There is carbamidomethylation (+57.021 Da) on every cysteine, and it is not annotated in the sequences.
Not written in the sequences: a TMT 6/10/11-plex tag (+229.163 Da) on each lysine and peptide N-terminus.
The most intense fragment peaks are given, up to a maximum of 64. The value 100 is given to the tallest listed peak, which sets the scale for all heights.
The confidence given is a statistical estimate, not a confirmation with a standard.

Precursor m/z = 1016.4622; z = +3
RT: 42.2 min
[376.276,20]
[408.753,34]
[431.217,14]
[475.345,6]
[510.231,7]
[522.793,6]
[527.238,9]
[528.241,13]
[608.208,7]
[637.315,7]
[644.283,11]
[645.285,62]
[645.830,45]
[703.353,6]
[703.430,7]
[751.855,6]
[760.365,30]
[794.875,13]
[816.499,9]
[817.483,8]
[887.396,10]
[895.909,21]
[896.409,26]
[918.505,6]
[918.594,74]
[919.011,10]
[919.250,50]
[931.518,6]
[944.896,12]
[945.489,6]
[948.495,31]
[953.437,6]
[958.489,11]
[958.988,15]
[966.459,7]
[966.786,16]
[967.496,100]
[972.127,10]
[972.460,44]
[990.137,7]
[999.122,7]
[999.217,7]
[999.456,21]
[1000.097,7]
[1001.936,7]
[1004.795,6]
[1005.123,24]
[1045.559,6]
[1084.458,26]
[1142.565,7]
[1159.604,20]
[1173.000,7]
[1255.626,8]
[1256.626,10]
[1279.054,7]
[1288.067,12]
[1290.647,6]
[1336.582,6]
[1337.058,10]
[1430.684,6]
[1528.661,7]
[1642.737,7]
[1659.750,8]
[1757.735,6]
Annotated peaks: 645.830 -> b7++ | 408.753 -> b3++ | 760.365 -> b9++ | 896.409 -> b12-H3PO4++ iso1 | 895.909 -> b12-H3PO4++ | 376.276 -> y1 | 1159.604 -> y8 | 794.875 -> b10-H3PO4++ | 944.896 -> b12++ | 1256.626 -> y9-H2O | 816.499 -> b3 | 1659.750 -> y13-H3PO4 | 1528.661 -> y11 | 637.315 -> b7-NH3++ | 703.430 -> y4 | 1045.559 -> y7 | 475.345 -> y2 | 1290.647 -> b7 | 1430.684 -> y11-H3PO4 | 931.518 -> y6 | 1757.735 -> y13 | 522.793 -> b5++ | 751.855 -> b9-NH3++
Sequence: KNDNNMDNDS[+79.9663]SDNNNNNNVK (confidence 0.90) / KNDNNMDNDSS[+79.9663]DNNNNNNVK (confidence 0.10)
PTMs: phosphorylation on S10; Chemical formula: C108[13C]12H195N35[15N]3O50PS; Error: -0.3 ppm; Backbone bonds with an ion: 10 of 19; From protein: Phosphoinositide phospholipase C (PF3D7_1013500, Q8IJR0); Precursor neutral mass: 3046.365 Da; Order taken from the database: K1-D3, M6-D7, N8-D9, S10-D12

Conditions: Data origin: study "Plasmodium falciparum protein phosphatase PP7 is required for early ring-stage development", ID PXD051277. Material from Plasmodium falciparum 3D7 was analysed. Sample conditions: strain: 3D7 DiCre PP7-HA:loxP; material: schizonts (saponin-lysed parasite pellet); medium: RPMI 1640 with Albumax II in human erythrocytes; extract: SMOAC phosphopeptide enrichment, basic reversed-phase fractionation; tmt channels: vehicle (DMSO) vs rapamycin-induced PP7 disruption, 5 each; fraction: fraction 4. Cleaved with trypsin. Instrument: Orbitrap Eclipse (fragmentation by CID).